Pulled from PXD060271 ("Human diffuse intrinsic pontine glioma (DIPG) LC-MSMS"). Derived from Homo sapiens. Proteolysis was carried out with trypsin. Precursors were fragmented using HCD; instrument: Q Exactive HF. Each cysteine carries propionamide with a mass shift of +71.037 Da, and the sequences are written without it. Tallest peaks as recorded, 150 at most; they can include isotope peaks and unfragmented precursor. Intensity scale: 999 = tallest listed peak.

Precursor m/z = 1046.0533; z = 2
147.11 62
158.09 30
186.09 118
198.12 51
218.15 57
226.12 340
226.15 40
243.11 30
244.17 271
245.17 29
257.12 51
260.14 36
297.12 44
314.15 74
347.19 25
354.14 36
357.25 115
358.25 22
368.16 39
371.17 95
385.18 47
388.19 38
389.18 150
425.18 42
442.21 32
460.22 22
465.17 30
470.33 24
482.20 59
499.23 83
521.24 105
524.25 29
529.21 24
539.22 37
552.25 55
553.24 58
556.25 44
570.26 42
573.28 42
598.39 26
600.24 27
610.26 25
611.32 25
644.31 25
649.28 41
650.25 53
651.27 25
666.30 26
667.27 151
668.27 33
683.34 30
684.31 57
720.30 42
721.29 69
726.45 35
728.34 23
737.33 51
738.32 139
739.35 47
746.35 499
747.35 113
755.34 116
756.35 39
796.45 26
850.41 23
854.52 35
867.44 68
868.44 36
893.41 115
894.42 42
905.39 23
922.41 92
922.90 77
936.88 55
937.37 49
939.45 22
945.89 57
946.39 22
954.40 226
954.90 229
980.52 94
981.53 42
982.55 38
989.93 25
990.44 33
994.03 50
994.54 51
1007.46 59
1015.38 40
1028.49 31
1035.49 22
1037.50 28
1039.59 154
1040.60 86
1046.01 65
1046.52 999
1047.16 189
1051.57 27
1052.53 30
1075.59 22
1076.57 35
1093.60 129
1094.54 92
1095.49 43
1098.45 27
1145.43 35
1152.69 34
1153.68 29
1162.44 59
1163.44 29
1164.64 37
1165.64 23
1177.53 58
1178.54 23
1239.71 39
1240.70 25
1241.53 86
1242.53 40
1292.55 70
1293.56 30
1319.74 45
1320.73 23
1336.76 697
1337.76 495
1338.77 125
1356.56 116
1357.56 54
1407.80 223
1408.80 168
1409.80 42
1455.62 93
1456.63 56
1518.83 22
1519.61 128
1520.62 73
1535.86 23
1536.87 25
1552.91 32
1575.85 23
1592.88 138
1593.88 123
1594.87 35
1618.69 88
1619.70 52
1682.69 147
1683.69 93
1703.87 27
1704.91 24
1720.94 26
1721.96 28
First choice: NAGQQGQAPSLGQQQQILPK [0.99]
Mods: none; Elemental formula: C88H147N29O30; Calculated mass: 2090.0869 Da; Precursor mass error: +2.5 ppm; Share of listed intensity explained: 40%; Species: Homo sapiens; Observed mass: 2090.092 Da; Order not shown by the fragments: N1-A2, G12-Q13
Peaks accounted for:
y1: 147.11
a2: 158.09
b2: 186.09
y2-18: 226.15
b3: 243.11
y2: 244.17
y2 iso1: 245.17
int QQ: 257.12
int GQQ: 314.15
b4-17: 354.14
y3: 357.25
y3 iso1: 358.25
b4: 371.17
int QQQ: 385.18
y4: 470.33
b5-17: 482.20
b5: 499.23
b6-17: 539.22
b6: 556.25
y5: 598.39
int PSLGQQ: 611.32
b7-18: 666.30
b7-17: 667.27
b7-17 iso1: 668.27
b7: 684.31
y6: 726.45
b8-18: 737.33
b8-17: 738.32
b8: 755.34
y7: 854.52
b10-17: 922.41
y19-17^2: 980.52
b11-17: 1035.49
y9: 1039.59
y9 iso1: 1040.60
y10: 1152.69
y10 iso1: 1153.68
y11: 1239.71
y12-17: 1319.74
y12: 1336.76
y12 iso1: 1337.76
y12 iso2: 1338.77
y13: 1407.80
y13 iso1: 1408.80
y13 iso2: 1409.80
y14-17: 1518.83
y14: 1535.86
y14 iso1: 1536.87
y15-17: 1575.85
y15: 1592.88
y15 iso1: 1593.88
y15 iso2: 1594.87
y16: 1720.94